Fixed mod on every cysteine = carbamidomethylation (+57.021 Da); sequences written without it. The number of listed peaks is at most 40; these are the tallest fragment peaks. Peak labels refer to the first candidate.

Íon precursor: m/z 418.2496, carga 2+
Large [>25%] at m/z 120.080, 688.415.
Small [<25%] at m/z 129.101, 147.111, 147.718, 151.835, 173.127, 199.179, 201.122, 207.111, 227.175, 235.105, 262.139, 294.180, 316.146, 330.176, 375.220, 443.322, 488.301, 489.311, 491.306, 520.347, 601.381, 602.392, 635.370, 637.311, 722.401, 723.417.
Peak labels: 147.11 y1, 262.14 y2, 375.22 y3, 488.30 y4, 601.38 y5, 688.42 y6, 235.11 b2, 129.10 y1-H2O, 330.18 b3-H2O, 207.11 a2, 173.13 internal-SI-CO, 199.18 internal-II-CO, 201.12 internal-SI, 227.18 internal-II, 120.08 imm F
Best match: FSIILDK
Estimated probability: 99%
Alternative assignments: n/a
Chemical formula: C40H66N8O11; Monoisotopic mass: 834.4851 Da; Precursor error: -0.5 ppm; Share of listed intensity explained: 81%; Backbone bonds with an ion: 6 of 6; Observed mass: 834.485 Da

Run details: Digest: trypsin. Data were collected with HCD fragmentation on Orbitrap Exploris 480.